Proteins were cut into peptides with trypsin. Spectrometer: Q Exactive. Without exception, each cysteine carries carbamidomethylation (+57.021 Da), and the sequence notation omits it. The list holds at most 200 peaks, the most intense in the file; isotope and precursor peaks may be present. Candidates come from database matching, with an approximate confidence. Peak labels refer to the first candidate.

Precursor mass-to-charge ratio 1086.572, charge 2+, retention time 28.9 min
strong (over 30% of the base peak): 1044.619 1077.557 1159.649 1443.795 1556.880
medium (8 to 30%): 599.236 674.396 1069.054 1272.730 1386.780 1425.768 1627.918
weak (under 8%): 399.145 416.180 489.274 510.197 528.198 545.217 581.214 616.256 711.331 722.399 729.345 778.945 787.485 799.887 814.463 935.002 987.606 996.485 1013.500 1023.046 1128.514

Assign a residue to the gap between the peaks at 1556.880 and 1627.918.
Here the gap is 71.038, a match for alanine (A) with its residue mass of 71.037.

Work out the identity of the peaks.
416.180 -> b4 | 489.274 -> y4 | 528.198 -> b5-NH3 | 545.217 -> b5 | 599.236 -> b6-NH3 | 616.256 -> b6 | 674.396 -> y6 | 711.331 -> b7-H2O | 722.399 -> y14 2+ | 729.345 -> b7 | 778.945 -> y15 2+ | 787.485 -> y7 | 814.463 -> y16 2+ | 935.002 -> y18-NH3 2+ | 987.606 -> y9 | 1013.500 -> b10 | 1044.619 -> y10 | 1077.557 -> precursor-H2O 2+ | 1128.514 -> b11 | 1159.649 -> y11 | 1272.730 -> y12 | 1386.780 -> y13 | 1425.768 -> y14-H2O | 1443.795 -> y14 | 1556.880 -> y15 | 1627.918 -> y16

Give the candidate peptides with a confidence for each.
QSAEEAIGNLN[+0.9840]GTVIGKNTVR (99%)

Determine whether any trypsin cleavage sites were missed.
1 skipped, after K17.

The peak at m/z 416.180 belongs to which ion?
Peak m/z 416.180 -> b4: the first 4 residues (QSAE), charge 1+.

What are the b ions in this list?
b4, b5, b6, b7, b10 and b11.